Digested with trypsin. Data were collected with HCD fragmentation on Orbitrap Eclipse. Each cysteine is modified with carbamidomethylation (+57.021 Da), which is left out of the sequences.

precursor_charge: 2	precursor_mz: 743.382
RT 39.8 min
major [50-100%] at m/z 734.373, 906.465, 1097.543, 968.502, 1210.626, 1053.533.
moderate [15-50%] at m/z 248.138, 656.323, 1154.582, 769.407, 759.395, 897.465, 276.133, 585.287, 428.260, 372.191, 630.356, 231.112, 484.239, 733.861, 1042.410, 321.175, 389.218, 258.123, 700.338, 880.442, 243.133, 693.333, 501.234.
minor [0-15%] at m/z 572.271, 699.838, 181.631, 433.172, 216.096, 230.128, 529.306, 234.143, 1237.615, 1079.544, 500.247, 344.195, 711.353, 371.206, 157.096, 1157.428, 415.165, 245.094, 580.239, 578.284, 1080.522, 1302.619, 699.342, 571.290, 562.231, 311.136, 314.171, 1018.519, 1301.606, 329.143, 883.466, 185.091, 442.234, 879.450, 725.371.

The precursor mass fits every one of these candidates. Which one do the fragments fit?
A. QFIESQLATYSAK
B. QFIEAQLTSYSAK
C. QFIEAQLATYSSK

C fits best. Matches (b and y ions) = 6 for A, 9 for B and 12 for C.

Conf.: near certain
Fragment annotation: y2 234.143, int(IE) 243.133, a2 248.138, b2-H2O 258.123, b2 276.133, int(EAQ-H2O) 311.136, int(IEA) 314.171, y3 321.175, int(EAQ) 329.143, b3-H2O 371.206, b3-NH3 372.191, b3 389.218, y4 484.239, b4-H2O 500.247, b4-NH3 501.234, b5-H2O 571.290, b5-NH3 572.271, y5 585.287, y6 656.323, b6-H2O 699.342, parent-H2O^2+ 734.373, y7 769.407, y8-H2O 879.450, y8-NH3 880.442, b8-H2O 883.466, y8 897.465, y9 968.502, y10-NH3 1080.522, y10 1097.543, y11 1210.626
Likely co-fragmented peptide: SPM[Oxidation]TFFETTPVGR, 2+, precursor 743.36. Ions: b2 185.091, y4 428.260, b4 433.172, y5 529.306, b5 580.239, y6 630.356, y7 759.395, y8 906.465, y9 1053.533, y10 1154.582